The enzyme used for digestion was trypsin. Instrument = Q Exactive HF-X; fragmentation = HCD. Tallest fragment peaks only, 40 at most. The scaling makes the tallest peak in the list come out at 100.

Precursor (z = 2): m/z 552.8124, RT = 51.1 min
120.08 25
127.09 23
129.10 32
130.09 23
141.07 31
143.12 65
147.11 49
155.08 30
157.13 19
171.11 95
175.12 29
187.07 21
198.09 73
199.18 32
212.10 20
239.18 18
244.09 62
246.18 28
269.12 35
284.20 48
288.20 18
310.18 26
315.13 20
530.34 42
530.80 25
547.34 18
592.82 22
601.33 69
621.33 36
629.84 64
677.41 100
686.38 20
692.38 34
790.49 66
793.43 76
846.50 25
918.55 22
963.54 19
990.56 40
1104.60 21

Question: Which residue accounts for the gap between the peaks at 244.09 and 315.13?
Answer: Peak-to-peak difference 71.04; matches alanine (A), residue mass 71.04.

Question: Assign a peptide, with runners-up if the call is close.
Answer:
1. ADGALFK[GG]IR (99%)

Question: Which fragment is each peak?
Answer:
m/z 120.08: imm(F)
m/z 175.12: y1
m/z 187.07: b2
m/z 244.09: b3
m/z 288.20: y2
m/z 315.13: b4
m/z 530.34: y3
m/z 677.41: y4
m/z 790.49: y5
m/z 918.55: y7

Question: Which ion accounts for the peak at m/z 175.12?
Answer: m/z 175.12: y1, the last residue (R), charge 1+.

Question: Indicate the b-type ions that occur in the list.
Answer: b2, b3 and b4.

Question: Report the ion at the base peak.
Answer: Peak m/z 677.41 -> y4: the last 4 residues (FKIR), charge 1+.